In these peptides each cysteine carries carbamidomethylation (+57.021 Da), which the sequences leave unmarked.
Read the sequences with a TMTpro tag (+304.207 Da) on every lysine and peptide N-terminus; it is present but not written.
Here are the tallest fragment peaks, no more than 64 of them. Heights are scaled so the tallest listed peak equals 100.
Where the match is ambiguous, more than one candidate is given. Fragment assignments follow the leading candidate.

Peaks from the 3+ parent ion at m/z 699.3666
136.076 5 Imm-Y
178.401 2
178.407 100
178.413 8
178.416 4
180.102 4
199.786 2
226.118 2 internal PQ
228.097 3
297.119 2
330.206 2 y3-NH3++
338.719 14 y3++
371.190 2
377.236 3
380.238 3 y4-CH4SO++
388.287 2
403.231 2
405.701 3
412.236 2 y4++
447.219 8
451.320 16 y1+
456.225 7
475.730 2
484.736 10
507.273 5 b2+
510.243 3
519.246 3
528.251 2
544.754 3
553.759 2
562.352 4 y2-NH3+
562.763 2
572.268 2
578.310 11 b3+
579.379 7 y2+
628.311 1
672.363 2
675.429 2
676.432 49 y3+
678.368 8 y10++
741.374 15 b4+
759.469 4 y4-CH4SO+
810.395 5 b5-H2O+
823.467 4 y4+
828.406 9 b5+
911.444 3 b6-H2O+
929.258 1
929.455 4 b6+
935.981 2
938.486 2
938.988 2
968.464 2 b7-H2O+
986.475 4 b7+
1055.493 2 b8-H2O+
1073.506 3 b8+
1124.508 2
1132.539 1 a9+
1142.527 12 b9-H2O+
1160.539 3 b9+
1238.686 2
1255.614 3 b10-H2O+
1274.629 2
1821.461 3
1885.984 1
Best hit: SDAYSTGSSLM[+15.9949]PQK 0.99
PTMs: oxidation on M11
Formula: C77[13C]14H148N18[15N]4O31S
Error: +1.3 ppm
Matched intensity: 50%
Cleavages seen: 12 of 13
Protein match: Argininosuccinate lyase (ASL, P04424)
Taxon: Homo sapiens
Observed mass: 2095.078 Da
Cleavage: one end was not made by the enzyme

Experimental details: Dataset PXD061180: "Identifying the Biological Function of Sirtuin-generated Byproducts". Source organism: Homo sapiens. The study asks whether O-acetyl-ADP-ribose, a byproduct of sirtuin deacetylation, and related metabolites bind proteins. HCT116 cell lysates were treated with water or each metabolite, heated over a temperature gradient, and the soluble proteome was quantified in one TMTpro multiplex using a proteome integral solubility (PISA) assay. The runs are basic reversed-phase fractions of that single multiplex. Sample conditions: strain: HCT116; material: cell lysate; extract: soluble fraction after 48-58 °C heat gradient; multiplexed treatments: water control, O-acetyl-ADP-ribose, ADP-ribose, nicotinamide, NAD, AMP (1 mM each). Digestion of the proteins employed trypsin. Fragment spectra were generated by HCD and measured on Orbitrap Fusion Lumos.